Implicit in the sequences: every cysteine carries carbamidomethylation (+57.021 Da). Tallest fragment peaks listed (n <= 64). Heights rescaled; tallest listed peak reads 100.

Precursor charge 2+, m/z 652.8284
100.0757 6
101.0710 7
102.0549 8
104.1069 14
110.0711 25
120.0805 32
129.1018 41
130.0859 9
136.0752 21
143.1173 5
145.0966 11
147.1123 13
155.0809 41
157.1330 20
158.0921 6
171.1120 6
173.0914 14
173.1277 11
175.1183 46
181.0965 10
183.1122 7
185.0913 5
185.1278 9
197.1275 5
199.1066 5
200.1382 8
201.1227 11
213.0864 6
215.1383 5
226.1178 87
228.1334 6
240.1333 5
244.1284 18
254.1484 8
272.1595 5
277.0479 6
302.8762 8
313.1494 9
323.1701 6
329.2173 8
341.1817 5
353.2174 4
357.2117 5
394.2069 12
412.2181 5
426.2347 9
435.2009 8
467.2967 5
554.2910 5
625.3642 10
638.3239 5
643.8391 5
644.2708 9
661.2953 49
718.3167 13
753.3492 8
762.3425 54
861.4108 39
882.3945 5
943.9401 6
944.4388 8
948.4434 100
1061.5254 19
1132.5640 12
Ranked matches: {"ATALSVTPEMER": "confident"}
Molecular formula: C54H93N15O20S
Mass error: -1.5 ppm
Share of listed intensity explained: 65%
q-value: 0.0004
Protein match: Nebulette (Nebl, B7ZCI2)
Protein positions: 726-737
Organism: Mus musculus
Residues whose order the peaks leave open: A1-T2, P8-E9, M10-E11
Fragment assignments:
102.0549  immonium E
145.0966  a2
155.0809  b2-18
157.1330  int AL-28
158.0921  y1-17
171.1120  int TP-28
173.0914  b2
173.1277  int LS-28
175.1183  y1
181.0965  int TP-18
183.1122  int LS-18
185.1278  int AL
199.1066  int TP
201.1227  int LS
226.1178  b3-18
244.1284  b3
254.1484  int ALS-18
272.1595  int ALS
329.2173  a4
357.2117  b4
426.2347  b5-18
435.2009  y3
644.2708  y5-17
661.2953  y5
762.3425  y6
861.4108  y7
948.4434  y8
1061.5254  y9
1132.5640  y10

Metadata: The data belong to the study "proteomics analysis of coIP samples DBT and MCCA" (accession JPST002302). Species sampled: Mus musculus. Experimental condition: genotype: wild type; treatment: anti-MCCA antibody pull-down. Digest: trypsin. Acquired on Q Exactive with HCD.